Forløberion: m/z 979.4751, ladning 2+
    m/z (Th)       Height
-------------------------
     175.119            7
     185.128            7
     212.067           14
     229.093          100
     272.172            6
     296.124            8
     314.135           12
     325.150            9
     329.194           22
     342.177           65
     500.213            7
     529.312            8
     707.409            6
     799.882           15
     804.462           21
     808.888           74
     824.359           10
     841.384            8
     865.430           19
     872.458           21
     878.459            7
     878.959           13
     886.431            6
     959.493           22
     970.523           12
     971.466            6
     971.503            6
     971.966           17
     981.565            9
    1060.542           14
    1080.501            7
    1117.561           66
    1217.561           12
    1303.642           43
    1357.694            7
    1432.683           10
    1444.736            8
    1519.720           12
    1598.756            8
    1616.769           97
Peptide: NNLPSEWGTSGGTQSLGPR (prob. 99%)
PTMs: none
Molecular formula: C82H128N26O30
Calculated monoisotopic mass: 1956.9290 Da
Mass error: +3.4 ppm
Intensity explained: 82%
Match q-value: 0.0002
Stretches of unproven order: G11-Q14, S15-L16
Explained peaks: 175.119: y1+, 212.067: b2-NH3+, 229.093: b2+, 272.172: y2+, 296.124: int PSE-H2O, 314.135: int PSE, 325.150: b3-NH3+, 329.194: y3+, 342.177: b3+, 500.213: int PSEW, 529.312: y5+, 799.882: y16-H2O++, 808.888: y16++, 824.359: b7-NH3+, 841.384: b7+, 865.430: y17++, 872.458: y9+, 959.493: y10+, 1060.542: y11+, 1117.561: y12+, 1303.642: y13+, 1432.683: y14+, 1519.720: y15+, 1598.756: y16-H2O+, 1616.769: y16+

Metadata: The sample material stems from Drosophila melanogaster. Sample conditions: strain: S2R+; material: cells; silac mix: Hakai knockdown (heavy) vs lacZ control knockdown (light), forward. The proteins underwent trypsin digestion. Recorded with HCD fragmentation (instrument: Q Exactive Plus).